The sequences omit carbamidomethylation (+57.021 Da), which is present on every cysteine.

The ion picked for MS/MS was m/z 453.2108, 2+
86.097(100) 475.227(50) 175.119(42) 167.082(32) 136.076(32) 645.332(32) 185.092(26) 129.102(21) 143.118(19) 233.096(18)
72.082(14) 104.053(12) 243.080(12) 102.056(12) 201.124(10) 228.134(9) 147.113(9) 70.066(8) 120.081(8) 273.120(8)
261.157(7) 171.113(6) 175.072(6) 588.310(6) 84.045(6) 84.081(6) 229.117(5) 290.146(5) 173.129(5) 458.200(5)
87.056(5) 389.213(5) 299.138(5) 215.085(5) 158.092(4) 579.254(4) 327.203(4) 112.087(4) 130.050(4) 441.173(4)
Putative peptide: EMGLGQDR, very high
Elemental formula: C35H60N12O14S | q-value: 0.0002 | Observed mass: 904.407 Da | Order taken from the database: E1-M2, G5-Q6
Interpreted peaks: 86.097 is imm(L/I), 475.227 is y4, 175.119 is y1, 645.332 is y6, 143.118 is internal GL-CO, 233.096 is a2, 104.053 is imm(M), 243.080 is b2-H2O, 102.056 is a1, 228.134 is internal GLG, 273.120 is y2-NH3, 171.113 is internal GL, 588.310 is y5, 84.045 is imm(E-H2O), 290.146 is y2, 458.200 is y4-NH3, 158.092 is y1-NH3, 112.087 is imm(R-NH3)

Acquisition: The sample comes from Felis catus. Sample conditions: material: brain tissue; health: healthy. Enzyme: trypsin. Instrument: Q Exactive HF, HCD.